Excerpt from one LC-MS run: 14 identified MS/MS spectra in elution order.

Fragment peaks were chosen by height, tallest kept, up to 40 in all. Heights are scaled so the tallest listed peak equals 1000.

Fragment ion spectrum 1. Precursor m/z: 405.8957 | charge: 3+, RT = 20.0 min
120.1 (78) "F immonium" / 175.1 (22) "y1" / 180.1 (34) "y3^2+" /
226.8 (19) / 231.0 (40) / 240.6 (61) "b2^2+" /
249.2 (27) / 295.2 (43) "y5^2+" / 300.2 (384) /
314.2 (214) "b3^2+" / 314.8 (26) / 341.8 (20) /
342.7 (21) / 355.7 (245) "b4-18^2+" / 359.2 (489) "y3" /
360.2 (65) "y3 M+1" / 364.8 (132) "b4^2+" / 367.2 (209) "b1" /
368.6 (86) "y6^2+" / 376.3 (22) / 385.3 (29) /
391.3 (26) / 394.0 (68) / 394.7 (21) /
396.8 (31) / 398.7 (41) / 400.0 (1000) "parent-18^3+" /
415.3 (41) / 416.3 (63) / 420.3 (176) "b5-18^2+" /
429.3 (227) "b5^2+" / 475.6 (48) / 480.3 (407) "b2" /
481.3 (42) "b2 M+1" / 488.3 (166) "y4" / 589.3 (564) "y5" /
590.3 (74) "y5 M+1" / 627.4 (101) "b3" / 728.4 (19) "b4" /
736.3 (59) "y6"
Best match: (+229.16)-HLFTEPSR, almost certain, 99%

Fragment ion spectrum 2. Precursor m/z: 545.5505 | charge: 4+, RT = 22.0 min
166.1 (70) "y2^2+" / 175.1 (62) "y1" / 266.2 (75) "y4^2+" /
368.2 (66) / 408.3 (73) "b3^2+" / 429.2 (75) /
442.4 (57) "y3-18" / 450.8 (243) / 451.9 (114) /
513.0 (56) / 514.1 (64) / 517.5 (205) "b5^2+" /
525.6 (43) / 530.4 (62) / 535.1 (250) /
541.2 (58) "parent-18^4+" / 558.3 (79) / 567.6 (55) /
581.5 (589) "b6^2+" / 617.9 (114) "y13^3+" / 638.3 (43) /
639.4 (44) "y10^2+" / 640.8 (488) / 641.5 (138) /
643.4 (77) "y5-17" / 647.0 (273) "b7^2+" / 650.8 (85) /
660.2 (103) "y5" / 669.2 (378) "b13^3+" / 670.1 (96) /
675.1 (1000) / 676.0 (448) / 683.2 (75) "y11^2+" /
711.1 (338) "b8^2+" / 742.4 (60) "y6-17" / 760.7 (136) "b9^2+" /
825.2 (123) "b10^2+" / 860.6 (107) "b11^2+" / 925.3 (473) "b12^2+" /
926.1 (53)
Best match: (+229.16)-VK(+229.16)ESMQMQVEAERR, almost certain, 99%

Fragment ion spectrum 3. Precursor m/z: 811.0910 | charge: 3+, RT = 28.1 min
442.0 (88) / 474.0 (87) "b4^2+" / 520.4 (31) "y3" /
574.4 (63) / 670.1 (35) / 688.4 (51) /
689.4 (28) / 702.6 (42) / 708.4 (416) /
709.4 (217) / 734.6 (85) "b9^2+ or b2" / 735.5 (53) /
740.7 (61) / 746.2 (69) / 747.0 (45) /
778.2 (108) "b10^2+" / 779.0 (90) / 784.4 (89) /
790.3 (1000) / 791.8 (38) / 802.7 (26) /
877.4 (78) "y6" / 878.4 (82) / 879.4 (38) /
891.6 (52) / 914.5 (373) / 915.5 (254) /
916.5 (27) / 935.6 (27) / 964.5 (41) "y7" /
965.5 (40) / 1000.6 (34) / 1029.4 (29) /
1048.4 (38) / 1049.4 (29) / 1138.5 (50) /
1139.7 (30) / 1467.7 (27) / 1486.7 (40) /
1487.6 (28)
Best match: (+229.16)-M(+15.99)K(+229.16)PDFSSAESPEMSGK(+229.16), highly likely, 90%

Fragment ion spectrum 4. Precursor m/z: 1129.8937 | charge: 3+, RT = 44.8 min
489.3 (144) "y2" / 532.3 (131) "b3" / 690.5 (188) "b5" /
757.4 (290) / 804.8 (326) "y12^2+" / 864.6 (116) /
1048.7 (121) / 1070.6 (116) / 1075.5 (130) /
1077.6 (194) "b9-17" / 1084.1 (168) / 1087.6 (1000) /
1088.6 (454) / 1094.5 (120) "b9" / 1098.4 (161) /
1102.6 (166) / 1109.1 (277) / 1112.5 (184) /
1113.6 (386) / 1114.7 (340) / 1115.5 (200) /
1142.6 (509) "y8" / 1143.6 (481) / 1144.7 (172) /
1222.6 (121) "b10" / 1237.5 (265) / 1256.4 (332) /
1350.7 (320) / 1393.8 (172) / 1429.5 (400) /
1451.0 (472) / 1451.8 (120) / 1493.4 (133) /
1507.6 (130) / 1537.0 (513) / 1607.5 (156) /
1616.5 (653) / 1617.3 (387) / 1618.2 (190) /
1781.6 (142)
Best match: (+229.16)-SSQASGMSEQASATC(+125.05)PPRDPEQVAELK(+229.16), highly likely, 90%

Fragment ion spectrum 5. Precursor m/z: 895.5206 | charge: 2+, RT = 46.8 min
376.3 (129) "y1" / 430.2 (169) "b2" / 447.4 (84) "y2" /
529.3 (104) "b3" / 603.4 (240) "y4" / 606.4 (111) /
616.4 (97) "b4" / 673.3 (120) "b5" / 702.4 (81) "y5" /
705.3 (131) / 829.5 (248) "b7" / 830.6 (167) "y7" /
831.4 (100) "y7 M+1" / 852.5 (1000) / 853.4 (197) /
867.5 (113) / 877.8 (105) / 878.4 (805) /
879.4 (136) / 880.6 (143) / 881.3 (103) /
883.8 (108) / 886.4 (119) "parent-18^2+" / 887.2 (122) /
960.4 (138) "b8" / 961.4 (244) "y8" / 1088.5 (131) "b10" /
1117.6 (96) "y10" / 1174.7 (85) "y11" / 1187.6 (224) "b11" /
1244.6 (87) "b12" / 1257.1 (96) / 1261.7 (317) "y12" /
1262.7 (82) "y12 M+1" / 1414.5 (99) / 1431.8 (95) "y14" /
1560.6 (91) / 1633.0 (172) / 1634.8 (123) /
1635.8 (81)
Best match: (+229.16)-EAVSGGVMGAVGVAK(+229.16), almost certain, 99%

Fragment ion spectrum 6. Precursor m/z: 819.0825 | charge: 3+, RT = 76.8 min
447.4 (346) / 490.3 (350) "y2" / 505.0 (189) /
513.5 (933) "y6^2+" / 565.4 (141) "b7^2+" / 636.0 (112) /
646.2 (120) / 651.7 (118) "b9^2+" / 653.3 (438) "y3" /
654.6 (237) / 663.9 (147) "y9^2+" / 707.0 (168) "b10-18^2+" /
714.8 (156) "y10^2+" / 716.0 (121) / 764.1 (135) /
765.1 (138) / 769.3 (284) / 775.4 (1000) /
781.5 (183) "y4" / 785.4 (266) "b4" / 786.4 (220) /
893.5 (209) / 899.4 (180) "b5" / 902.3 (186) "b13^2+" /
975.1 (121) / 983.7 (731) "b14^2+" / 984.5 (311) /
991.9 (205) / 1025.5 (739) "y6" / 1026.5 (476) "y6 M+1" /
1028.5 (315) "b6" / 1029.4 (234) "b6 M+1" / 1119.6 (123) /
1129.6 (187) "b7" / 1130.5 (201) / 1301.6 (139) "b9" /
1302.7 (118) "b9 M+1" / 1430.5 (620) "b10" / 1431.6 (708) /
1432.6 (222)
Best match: (+229.16)-TC(+125.05)LLNETGDEPFQYK(+229.16)N, almost certain, 99%

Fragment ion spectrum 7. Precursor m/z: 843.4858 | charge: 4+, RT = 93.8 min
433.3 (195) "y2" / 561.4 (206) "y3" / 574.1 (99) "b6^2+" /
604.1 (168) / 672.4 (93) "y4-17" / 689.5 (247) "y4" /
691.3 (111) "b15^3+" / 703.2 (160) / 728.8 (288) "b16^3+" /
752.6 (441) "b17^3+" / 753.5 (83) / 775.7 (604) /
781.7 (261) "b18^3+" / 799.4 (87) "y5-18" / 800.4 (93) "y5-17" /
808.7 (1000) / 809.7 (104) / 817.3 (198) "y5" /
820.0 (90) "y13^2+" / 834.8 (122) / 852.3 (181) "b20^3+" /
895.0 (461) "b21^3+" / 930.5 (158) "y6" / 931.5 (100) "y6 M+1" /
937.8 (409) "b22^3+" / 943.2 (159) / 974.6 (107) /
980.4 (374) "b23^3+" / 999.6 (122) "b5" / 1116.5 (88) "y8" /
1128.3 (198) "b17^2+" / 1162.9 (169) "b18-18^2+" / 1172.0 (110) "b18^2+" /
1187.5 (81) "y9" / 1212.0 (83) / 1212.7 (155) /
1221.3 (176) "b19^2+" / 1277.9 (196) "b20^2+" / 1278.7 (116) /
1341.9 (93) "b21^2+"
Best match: (+229.16)-K(+229.16)ALEVFPEFAAAHSNLASVLQQQGK(+229.16), almost certain, 99%

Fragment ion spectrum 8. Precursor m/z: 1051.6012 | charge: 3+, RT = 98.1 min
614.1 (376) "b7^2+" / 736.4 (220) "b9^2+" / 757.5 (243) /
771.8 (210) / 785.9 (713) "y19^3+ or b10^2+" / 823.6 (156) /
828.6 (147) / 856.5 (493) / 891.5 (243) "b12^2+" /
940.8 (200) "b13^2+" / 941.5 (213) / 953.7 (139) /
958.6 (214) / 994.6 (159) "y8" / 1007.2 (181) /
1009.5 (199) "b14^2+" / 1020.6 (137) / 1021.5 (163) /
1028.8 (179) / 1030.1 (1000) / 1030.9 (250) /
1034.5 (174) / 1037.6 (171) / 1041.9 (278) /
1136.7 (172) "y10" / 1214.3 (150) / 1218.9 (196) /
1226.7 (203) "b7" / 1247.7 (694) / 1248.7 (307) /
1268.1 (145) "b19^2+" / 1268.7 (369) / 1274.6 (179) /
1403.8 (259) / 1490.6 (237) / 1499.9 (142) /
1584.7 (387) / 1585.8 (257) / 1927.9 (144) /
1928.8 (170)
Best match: (+229.16)-QLNVNAK(+229.16)PFVPNVHAAEFVPSFLR, highly likely, 90%

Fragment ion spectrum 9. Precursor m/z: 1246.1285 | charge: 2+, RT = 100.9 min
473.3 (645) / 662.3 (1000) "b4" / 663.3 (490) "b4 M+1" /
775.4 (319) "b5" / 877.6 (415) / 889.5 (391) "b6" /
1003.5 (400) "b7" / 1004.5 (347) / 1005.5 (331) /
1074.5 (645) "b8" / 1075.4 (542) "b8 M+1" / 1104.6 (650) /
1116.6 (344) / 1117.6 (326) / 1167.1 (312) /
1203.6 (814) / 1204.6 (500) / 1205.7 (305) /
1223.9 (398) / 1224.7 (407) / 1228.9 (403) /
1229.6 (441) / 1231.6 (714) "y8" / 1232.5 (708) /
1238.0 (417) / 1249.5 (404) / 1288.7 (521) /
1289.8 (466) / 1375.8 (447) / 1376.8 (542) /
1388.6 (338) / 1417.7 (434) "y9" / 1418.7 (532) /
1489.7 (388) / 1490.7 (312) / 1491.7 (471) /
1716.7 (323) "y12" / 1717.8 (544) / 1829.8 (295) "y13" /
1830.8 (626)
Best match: (+229.16)-MVSDINNAWGC(+125.05)LEQAEK(+229.16), highly likely, 90%

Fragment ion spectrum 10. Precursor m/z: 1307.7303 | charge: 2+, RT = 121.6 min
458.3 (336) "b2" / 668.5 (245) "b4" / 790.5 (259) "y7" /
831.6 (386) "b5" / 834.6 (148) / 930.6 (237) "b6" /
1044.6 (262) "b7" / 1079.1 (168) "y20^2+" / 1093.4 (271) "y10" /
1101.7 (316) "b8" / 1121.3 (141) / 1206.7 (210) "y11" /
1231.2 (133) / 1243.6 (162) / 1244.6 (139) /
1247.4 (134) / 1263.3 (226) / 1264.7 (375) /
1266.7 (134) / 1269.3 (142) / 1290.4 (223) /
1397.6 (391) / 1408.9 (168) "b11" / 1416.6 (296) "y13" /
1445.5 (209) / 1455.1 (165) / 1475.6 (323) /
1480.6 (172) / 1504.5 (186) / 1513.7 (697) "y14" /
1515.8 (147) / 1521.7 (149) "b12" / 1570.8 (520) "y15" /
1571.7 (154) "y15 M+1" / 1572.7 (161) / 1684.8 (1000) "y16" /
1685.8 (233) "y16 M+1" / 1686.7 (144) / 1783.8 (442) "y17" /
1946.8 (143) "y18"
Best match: (+229.16)-EVPLYVNGPPIISSEAVQFAVR, highly likely, 90%

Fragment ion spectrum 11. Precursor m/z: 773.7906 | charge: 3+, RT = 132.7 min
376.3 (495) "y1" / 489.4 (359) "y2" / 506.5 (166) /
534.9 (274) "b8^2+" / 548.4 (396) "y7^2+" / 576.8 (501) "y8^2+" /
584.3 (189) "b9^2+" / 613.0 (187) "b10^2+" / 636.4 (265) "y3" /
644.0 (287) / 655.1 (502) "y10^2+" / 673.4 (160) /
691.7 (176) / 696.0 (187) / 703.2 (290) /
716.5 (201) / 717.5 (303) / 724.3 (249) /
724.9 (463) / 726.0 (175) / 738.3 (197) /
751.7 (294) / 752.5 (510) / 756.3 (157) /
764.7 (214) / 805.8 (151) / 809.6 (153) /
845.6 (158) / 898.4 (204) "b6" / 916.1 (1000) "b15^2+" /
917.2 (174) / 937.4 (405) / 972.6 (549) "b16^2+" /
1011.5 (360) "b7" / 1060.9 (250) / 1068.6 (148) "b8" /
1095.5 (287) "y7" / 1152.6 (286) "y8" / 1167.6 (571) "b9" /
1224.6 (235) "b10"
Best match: (+229.16)-IQAINEIGVGPFSQFIK(+229.16), almost certain, 99%

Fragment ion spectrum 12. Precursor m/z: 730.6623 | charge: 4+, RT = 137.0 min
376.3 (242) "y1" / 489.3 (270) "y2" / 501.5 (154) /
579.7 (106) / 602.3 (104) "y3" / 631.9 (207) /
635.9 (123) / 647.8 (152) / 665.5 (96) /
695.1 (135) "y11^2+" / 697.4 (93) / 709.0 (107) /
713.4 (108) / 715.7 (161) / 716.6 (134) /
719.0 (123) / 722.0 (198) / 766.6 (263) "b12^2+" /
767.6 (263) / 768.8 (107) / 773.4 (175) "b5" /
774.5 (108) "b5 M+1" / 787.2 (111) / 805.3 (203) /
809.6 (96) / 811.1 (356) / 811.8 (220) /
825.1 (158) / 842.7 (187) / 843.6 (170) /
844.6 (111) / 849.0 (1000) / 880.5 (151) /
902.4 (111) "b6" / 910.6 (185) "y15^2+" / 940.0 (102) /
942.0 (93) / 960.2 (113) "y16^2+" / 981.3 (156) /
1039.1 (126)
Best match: (+229.16)-ALPDM(+15.99)EVVGLNFSSATTPELLLK(+229.16), almost certain, 99%

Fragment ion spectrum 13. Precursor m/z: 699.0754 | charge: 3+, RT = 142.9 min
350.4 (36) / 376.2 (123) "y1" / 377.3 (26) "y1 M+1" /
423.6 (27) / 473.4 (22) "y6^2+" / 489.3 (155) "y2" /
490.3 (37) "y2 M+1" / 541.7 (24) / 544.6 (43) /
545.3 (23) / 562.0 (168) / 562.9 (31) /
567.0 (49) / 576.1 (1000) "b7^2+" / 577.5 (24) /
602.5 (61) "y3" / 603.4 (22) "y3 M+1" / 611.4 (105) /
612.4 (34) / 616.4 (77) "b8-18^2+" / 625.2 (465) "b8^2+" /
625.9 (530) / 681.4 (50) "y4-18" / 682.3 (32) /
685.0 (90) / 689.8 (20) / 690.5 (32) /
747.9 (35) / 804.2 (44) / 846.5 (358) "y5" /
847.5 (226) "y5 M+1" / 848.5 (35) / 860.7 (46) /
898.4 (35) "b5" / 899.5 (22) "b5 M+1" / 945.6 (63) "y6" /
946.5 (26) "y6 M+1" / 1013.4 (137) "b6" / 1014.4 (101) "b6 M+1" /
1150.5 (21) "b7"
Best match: (+229.16)-LC(+125.05)EVVDHVFPLLK(+229.16), almost certain, 99%

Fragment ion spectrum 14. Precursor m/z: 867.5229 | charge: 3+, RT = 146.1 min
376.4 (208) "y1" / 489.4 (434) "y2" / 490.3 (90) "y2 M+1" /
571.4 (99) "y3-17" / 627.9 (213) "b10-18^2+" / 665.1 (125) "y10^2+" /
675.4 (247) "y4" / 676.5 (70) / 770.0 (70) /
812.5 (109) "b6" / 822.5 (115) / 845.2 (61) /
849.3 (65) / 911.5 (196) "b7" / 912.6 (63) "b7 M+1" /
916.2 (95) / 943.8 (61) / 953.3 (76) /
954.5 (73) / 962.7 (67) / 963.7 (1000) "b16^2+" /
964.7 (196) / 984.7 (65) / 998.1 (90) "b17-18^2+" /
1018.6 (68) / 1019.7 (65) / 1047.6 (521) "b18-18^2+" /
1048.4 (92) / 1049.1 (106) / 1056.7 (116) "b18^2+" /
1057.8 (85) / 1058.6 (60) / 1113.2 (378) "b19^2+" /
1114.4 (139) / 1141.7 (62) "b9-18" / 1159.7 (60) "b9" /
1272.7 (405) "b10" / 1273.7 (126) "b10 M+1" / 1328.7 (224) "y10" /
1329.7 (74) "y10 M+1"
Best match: (+229.16)-LNGQGLVFTLPLTDQVSVIK(+229.16), highly likely, 90%

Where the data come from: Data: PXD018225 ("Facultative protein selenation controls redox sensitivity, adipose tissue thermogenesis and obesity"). The sample comes from Mus musculus. Cleavage enzyme: trypsin. Which instrument and fragmentation? LTQ Orbitrap Velos and CID. Low-resolution MS/MS; allow 0.5 m/z on fragment masses.